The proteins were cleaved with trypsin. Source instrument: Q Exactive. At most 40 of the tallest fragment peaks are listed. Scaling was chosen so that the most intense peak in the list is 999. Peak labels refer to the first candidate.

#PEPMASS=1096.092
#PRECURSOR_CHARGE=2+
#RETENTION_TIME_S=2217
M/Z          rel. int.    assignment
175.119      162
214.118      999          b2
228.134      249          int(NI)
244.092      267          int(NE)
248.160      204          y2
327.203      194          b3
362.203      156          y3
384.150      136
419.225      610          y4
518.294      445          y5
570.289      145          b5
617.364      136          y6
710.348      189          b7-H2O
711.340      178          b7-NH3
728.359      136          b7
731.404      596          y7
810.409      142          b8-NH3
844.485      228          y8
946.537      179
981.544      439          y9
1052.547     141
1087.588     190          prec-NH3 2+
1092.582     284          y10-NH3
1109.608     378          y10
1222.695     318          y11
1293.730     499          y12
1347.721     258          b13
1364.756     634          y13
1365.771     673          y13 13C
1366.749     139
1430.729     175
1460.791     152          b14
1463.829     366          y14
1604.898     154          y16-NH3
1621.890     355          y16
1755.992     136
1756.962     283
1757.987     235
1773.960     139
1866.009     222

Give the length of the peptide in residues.
21 residues long.

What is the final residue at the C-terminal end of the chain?
K, lysine.

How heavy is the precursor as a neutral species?
It comes to 2190.169 Da, via (m/z − 1.00728) × 2.

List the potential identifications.
VNINEGTVAAIQHINVVGNTK
Estimated probability: 99%

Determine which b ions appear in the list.
b2, b3, b5, b7, b13 and b14.

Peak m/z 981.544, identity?
Peak at m/z 981.544, assigned y9: the last 9 residues (HINVVGNTK), charge 1+.

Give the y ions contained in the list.
y2, y3, y4, y5, y6, y7, y8, y9, y10, y11, y12, y13, y14 and y16.

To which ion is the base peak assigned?
Identity of m/z 214.118: b2 - the first 2 residues (VN), charge 1+.